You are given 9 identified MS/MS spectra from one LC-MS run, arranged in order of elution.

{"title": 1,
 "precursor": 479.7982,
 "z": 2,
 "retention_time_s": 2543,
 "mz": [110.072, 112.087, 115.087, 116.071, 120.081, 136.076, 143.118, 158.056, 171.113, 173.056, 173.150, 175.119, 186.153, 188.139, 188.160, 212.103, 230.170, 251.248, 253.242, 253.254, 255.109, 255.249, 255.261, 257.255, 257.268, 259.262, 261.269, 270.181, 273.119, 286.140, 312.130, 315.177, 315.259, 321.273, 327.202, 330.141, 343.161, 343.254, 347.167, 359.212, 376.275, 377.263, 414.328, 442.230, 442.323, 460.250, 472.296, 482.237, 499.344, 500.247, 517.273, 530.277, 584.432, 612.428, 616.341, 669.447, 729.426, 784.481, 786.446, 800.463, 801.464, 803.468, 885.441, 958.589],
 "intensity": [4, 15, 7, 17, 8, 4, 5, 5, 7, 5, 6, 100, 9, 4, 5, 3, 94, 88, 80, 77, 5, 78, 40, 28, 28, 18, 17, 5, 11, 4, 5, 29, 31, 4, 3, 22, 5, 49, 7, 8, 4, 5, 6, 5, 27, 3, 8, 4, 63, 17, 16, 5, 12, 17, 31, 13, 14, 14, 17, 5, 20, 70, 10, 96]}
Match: [TMT6plex]-LVGLGDR
Conf.: 0.99
Explained intensity: 46%
Cleavages seen: 6 of 6
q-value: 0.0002
Measured neutral mass: 957.582 Da
Ions assigned: 112.087 (imm R-NH3), 175.119 (y1), 230.170 (whole tag), 270.181 (int VGL), 273.119 (y2-NH3), 286.140 (int LGD), 315.259 (a1), 327.202 (int VGLG), 330.141 (y3-NH3), 343.161 (int GLGD), 343.254 (b1), 347.167 (y3), 414.328 (a2), 442.323 (b2), 460.250 (y4), 499.344 (b3), 500.247 (y5-NH3), 517.273 (y5), 584.432 (a4), 612.428 (b4), 616.341 (y6), 669.447 (b5), 784.481 (b6), 958.589 (precursor)

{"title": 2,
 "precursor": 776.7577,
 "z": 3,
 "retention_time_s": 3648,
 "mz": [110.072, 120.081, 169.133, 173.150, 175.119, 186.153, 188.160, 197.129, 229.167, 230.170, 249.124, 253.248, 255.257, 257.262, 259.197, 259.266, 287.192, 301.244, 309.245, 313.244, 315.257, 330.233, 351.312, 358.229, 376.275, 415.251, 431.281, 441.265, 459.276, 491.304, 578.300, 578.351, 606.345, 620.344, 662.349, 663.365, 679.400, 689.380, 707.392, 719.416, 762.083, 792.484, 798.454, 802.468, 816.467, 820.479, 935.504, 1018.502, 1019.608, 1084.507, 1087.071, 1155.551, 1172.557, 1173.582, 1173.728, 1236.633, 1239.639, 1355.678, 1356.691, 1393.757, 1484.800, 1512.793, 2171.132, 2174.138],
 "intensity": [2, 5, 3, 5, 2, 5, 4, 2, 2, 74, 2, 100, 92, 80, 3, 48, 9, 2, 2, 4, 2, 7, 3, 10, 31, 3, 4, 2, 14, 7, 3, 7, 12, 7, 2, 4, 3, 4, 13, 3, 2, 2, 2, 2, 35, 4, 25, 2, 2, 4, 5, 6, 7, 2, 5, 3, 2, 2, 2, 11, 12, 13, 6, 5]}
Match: [+229.1629]-GATFTIDC[+45.9877]AK[+229.1629]PVEDK[+229.1629]
Conf.: 0.90
Measured neutral mass: 2327.251 Da
Ions assigned: 120.081 (imm F), 230.170 (whole tag), 259.197 (a1), 287.192 (b1), 330.233 (a2), 358.229 (b2), 376.275 (y1), 431.281 (a3), 441.265 (b3-H2O), 459.276 (b3), 491.304 (y2), 578.300 (int C[+45.9877]AK[+229.1629]), 578.351 (a4), 606.345 (b4), 620.344 (y3), 679.400 (a5), 689.380 (b5-H2O), 707.392 (b5), 719.416 (y4), 792.484 (a6), 798.454 (y5-H2O), 802.468 (b6-H2O), 816.467 (y5), 820.479 (b6), 935.504 (b7), 1084.507 (b8), 1173.728 (y6), 1393.757 (y8), 1484.800 (a10), 1512.793 (b10)

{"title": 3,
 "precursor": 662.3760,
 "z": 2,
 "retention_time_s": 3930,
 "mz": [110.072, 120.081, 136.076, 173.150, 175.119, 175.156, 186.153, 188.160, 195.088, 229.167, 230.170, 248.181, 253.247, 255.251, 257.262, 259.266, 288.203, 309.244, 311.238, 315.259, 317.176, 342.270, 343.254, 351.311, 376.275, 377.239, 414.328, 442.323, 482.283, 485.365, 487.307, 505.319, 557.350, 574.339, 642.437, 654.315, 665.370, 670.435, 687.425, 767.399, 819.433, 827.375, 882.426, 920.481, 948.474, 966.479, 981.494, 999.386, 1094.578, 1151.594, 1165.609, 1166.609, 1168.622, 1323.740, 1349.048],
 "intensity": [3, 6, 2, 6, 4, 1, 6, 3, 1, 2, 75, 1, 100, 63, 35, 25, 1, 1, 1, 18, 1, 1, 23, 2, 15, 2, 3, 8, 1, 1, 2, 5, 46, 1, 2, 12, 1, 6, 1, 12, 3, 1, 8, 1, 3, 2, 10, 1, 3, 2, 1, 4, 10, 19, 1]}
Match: [+229.1629]-IVDIC[+45.9877]EK[+229.1629]
Conf.: 0.90
Measured neutral mass: 1322.737 Da
Ions assigned: 230.170 (whole tag), 315.259 (a1), 343.254 (b1), 376.275 (y1), 414.328 (a2), 442.323 (b2), 487.307 (y2-H2O), 505.319 (y2), 557.350 (b3), 642.437 (a4), 654.315 (y3), 670.435 (b4), 767.399 (y4), 819.433 (b5), 882.426 (y5), 920.481 (a6), 948.474 (b6), 981.494 (y6), 1323.740 (precursor)

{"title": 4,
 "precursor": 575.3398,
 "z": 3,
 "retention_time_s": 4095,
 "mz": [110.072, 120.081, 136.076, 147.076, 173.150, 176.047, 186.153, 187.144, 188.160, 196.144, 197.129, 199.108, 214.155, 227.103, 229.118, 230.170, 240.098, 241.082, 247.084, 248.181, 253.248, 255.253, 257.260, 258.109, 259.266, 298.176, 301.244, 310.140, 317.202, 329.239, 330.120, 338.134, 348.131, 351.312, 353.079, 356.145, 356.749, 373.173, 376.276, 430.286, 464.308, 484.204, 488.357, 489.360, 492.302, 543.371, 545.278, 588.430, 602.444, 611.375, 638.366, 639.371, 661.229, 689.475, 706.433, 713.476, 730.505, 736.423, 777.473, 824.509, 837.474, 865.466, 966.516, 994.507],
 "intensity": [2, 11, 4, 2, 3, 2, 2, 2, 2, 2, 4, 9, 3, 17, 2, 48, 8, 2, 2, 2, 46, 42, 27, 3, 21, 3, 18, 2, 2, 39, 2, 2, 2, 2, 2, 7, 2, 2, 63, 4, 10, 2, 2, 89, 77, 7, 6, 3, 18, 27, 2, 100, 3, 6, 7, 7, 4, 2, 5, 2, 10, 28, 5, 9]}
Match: [TMT6plex]-VYFPEEQILK[TMT6plex]
Conf.: 0.99
Explained intensity: 73%
Cleavages seen: 9 of 9
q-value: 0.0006
Measured neutral mass: 1722.998 Da
Ions assigned: 120.081 (imm F), 136.076 (imm Y), 199.108 (int PE-CO), 227.103 (int PE), 230.170 (whole tag), 240.098 (int EQ-H2O), 258.109 (int EQ), 301.244 (a1), 329.239 (b1), 338.134 (int PEE-H2O), 356.145 (int PEE), 376.276 (y1), 464.308 (a2), 484.204 (int PEEQ), 489.360 (y2), 492.302 (b2), 602.444 (y3), 611.375 (a3), 639.371 (b3), 713.476 (y4-NH3), 730.505 (y4), 736.423 (b4), 837.474 (a5), 865.466 (b5), 966.516 (a6), 994.507 (b6)

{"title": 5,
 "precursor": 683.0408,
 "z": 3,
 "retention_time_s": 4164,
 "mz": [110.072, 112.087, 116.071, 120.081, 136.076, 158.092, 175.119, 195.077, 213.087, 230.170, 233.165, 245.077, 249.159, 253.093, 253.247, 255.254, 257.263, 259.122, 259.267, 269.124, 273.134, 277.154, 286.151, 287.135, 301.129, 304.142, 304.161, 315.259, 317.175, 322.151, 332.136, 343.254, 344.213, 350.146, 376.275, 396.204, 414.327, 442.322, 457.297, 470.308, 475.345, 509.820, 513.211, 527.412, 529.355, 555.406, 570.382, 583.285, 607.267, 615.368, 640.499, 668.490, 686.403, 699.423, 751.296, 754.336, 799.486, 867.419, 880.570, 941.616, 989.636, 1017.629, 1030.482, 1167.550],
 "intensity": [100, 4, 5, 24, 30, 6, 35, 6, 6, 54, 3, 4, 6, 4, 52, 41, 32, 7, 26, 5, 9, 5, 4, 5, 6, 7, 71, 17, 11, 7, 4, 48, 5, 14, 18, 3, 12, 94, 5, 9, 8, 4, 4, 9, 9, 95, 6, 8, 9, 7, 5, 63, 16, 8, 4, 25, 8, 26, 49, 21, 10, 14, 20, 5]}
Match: [TMT6plex]-LVIIPDHYIFTSDER
Conf.: 0.99
Explained intensity: 72%
Cleavages seen: 11 of 14
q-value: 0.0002
Measured neutral mass: 2046.101 Da
Ions assigned: 110.072 (imm H), 112.087 (imm R-NH3), 120.081 (imm F), 136.076 (imm Y), 158.092 (y1-NH3), 175.119 (y1), 213.087 (int PD), 230.170 (whole tag), 245.077 (int DE), 249.159 (int YI-CO), 253.093 (int DH), 273.134 (int HY-CO), 277.154 (int YI), 286.151 (y2-H2O), 287.135 (y2-NH3), 301.129 (int HY), 304.161 (y2), 315.259 (a1), 343.254 (b1), 350.146 (int PDH), 414.327 (a2), 442.322 (b2), 513.211 (int PDHY), 527.412 (a3), 555.406 (b3), 607.267 (y5), 640.499 (a4), 668.490 (b4), 754.336 (y6), 867.419 (y7), 880.570 (b6), 989.636 (a7), 1017.629 (b7), 1030.482 (y8), 1167.550 (y9)

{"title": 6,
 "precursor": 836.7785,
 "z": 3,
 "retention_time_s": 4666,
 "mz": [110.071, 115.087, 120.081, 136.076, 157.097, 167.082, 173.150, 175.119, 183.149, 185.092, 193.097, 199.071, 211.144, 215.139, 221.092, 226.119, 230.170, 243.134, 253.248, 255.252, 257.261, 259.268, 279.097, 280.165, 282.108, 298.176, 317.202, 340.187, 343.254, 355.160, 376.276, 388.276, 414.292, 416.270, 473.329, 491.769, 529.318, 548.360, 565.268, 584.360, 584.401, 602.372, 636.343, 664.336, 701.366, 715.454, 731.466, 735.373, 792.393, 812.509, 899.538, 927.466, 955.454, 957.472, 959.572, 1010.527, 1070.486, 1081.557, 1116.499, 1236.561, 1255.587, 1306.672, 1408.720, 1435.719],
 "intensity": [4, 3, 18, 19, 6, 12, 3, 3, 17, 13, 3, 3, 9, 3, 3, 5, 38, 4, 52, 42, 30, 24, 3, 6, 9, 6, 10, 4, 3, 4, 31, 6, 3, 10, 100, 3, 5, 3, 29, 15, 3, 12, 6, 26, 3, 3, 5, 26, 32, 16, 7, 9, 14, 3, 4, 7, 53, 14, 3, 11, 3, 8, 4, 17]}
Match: [+229.1629]-SVC[+45.9877]VAGYDPSIIESPIEPK[+229.1629]
Conf.: 0.90
Measured neutral mass: 2507.314 Da
Ions assigned: 136.076 (imm Y), 157.097 (int PS-CO), 167.082 (int PS-H2O), 183.149 (int PI-CO), 185.092 (int PS), 193.097 (int GY-CO), 211.144 (int PI), 215.139 (int IE-CO), 221.092 (int GY), 230.170 (whole tag), 243.134 (int IE), 279.097 (int YD), 280.165 (int PSI-H2O), 298.176 (int PSI), 317.202 (b1), 340.187 (int PIE), 376.276 (y1), 388.276 (a2), 416.270 (b2), 473.329 (y2), 565.268 (b3), 584.360 (y3-H2O), 602.372 (y3), 636.343 (a4), 664.336 (b4), 715.454 (y4), 735.373 (b5), 792.393 (b6), 812.509 (y5), 899.538 (y6), 927.466 (a7), 955.454 (b7), 1070.486 (b8), 1236.561 (b10-H2O)

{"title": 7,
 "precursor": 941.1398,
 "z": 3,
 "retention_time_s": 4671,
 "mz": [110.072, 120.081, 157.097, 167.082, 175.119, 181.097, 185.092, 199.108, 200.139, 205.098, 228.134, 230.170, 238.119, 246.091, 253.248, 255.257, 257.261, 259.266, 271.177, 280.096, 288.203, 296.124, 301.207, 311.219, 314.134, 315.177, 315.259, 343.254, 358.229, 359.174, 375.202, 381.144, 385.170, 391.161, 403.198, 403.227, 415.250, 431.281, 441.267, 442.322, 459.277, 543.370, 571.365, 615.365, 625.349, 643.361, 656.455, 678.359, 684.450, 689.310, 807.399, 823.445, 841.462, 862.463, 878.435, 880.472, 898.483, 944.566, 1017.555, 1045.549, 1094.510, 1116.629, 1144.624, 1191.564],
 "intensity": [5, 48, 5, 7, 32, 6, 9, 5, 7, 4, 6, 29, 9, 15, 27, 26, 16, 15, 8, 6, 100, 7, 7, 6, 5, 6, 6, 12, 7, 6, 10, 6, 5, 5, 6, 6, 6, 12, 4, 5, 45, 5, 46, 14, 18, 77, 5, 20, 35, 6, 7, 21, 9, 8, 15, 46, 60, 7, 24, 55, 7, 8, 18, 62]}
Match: [TMT6plex]-AGTPSPTGFVMNLQPSEAEAGFDIR
Conf.: 0.99
Explained intensity: 76%
Cleavages seen: 16 of 24
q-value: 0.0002
Measured neutral mass: 2820.398 Da
Ions assigned: 120.081 (imm F), 157.097 (int PS-CO), 167.082 (int PS-H2O), 175.119 (y1), 181.097 (int TP-H2O), 185.092 (int PS), 199.108 (int TP), 200.139 (int NL-CO), 205.098 (int GF), 228.134 (int NL), 230.170 (whole tag), 246.091 (int MN), 271.177 (y2-NH3), 288.203 (y2), 296.124 (int PSE-H2O), 301.207 (b1), 314.134 (int PSE), 358.229 (b2), 359.174 (int MNL), 385.170 (int PSEA), 391.161 (int AGFD), 403.198 (int PTGF), 403.227 (y3), 431.281 (a3), 441.267 (b3-H2O), 459.277 (b3), 615.365 (a5), 625.349 (b5-H2O), 643.361 (b5), 678.359 (y6), 807.399 (y7), 823.445 (b7-H2O), 841.462 (b7), 878.435 (y8), 880.472 (b8-H2O), 898.483 (b8), 1017.555 (a9), 1045.549 (b9), 1094.510 (y10), 1116.629 (a10), 1144.624 (b10), 1191.564 (y11)

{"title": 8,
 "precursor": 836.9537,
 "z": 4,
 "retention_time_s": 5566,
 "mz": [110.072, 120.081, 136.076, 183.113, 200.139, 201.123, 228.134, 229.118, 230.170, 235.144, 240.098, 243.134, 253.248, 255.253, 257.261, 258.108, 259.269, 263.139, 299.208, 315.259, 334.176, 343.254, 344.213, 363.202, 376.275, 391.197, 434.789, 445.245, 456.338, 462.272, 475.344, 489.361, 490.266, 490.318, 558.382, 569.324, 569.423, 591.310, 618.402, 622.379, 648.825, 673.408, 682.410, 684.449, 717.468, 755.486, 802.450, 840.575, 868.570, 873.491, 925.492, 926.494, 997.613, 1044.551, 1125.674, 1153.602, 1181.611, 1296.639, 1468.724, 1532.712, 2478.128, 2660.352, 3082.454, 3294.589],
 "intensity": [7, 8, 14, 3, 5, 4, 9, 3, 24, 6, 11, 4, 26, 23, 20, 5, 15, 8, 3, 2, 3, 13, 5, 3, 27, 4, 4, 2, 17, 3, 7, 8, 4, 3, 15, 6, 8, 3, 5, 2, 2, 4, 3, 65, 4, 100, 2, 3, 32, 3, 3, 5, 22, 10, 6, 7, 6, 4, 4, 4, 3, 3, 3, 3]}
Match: [TMT6plex]-LILDAIEQVGGIYVVTADHGNAEDM[Oxidation]VK[TMT6plex]
Conf.: 0.90
Explained intensity: 72%
Cleavages seen: 12 of 26
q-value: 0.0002
Measured neutral mass: 3343.786 Da
Ions assigned: 110.072 (imm H), 136.076 (imm Y), 183.113 (int VT-H2O), 200.139 (int QV-CO), 201.123 (int VT), 228.134 (int QV), 229.118 (int LD), 230.170 (whole tag), 235.144 (int YV-CO), 240.098 (int EQ-H2O), 243.134 (int IE), 258.108 (int EQ), 263.139 (int YV), 315.259 (a1), 334.176 (int GIY), 343.254 (b1), 376.275 (y1), 391.197 (int GGIY), 456.338 (b2), 475.344 (y2), 558.382 (y3-CH4SO), 569.423 (b3), 622.379 (y3), 673.408 (y4-CH4SO), 684.449 (b4), 755.486 (b5), 802.450 (y5-CH4SO), 840.575 (a6), 868.570 (b6), 873.491 (y6-CH4SO), 997.613 (b7), 1044.551 (y8-CH4SO), 1125.674 (b8), 1181.611 (y9-CH4SO), 1296.639 (y10-CH4SO), 1468.724 (y12-CH4SO), 1532.712 (y12)
Looks chimeric with: [TMT6plex]-NPQLQDLDIFVNYVEIK[TMT6plex], charge 3, m/z 836.14; its peaks: 489.361 (y2), 569.324 (b3), 618.402 (y3), 682.410 (b4), 717.468 (y4), 925.492 (b6), 1153.602 (b8)

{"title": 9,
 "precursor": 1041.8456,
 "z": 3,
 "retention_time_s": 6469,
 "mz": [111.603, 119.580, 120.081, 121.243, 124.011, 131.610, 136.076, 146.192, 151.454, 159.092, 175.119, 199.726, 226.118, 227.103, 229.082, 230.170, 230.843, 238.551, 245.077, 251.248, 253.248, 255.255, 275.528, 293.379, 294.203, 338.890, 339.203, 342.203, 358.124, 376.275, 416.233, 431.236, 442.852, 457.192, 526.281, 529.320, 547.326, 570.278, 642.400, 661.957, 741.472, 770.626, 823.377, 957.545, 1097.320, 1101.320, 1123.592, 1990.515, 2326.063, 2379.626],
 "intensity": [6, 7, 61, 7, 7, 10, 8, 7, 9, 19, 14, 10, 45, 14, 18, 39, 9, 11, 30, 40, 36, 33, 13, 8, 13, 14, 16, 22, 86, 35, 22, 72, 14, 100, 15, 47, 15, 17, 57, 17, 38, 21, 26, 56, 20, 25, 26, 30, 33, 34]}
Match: [+229.1629]-ADILVSELLGSFGDNELSPEC[+45.9877]LDGAQR
Conf.: 0.90
Measured neutral mass: 3122.515 Da
Ions assigned: 120.081 (imm F), 175.119 (y1), 230.170 (whole tag), 342.203 (int DIL), 416.233 (b2), 431.236 (y4), 529.320 (b3), 642.400 (b4), 741.472 (b5), 957.545 (b7)

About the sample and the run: The sample derives from Lathyrus oleraceus subsp. oleraceus. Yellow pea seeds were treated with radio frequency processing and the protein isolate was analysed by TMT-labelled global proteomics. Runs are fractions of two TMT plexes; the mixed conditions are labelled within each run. Experimental condition: material: seed protein isolate. Proteins were digested with trypsin. Data acquired on Q Exactive.